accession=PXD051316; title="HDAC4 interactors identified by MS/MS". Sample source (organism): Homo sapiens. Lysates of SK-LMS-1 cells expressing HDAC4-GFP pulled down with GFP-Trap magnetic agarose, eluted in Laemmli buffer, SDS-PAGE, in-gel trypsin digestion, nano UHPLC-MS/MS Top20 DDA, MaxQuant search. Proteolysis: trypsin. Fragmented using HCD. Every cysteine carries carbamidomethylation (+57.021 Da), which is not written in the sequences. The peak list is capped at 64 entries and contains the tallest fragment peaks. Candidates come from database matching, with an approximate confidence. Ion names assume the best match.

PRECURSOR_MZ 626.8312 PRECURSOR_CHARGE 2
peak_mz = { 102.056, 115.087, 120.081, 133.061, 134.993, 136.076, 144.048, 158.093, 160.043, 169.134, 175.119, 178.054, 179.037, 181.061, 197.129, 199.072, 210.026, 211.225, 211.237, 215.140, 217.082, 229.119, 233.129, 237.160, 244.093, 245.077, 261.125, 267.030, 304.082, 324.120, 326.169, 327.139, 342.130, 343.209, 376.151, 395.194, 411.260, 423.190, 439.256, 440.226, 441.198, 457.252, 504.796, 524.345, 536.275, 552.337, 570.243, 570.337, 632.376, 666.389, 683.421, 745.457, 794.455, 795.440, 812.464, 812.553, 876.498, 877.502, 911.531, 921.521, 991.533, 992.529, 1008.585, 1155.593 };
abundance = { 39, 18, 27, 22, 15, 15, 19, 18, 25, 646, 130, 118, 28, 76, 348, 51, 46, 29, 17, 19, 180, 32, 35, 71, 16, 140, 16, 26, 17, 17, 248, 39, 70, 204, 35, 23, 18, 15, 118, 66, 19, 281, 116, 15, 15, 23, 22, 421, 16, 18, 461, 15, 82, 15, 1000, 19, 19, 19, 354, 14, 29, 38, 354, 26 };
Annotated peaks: y7 (812.46), int. PV-CO (169.13), y6 (683.42), y5 (570.34), y8 (911.53), y9 (1008.59), int. PV (197.13), y4 (457.25), int. Q[Deamidated]PV (326.17), y3 (343.21), a2 (217.08), b2 (245.08), y1 (175.12), int. PVEL (439.26), y9++ (504.80), y7-H2O (794.46), b3 (342.13), y4-NH3 (440.23), imm. E (102.06), int. VE (229.12), int. PVELL (552.34), b5 (570.24), b4 (441.20), y1-NH3 (158.09), y6-NH3 (666.39), b3-H2O (324.12), b4-H2O (423.19), y7-NH3 (795.44)
Potential peptides:
1. DQ[Deamidated]PVELLNPAR - almost certain
Calculated monoisotopic mass: 1251.6459 Da | Mass error: +1.5 ppm | Bonds covered: 8 of 10 | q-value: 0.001 | Protein match: Histone deacetylase 4 (HDAC4, P56524) | Taxon: Homo sapiens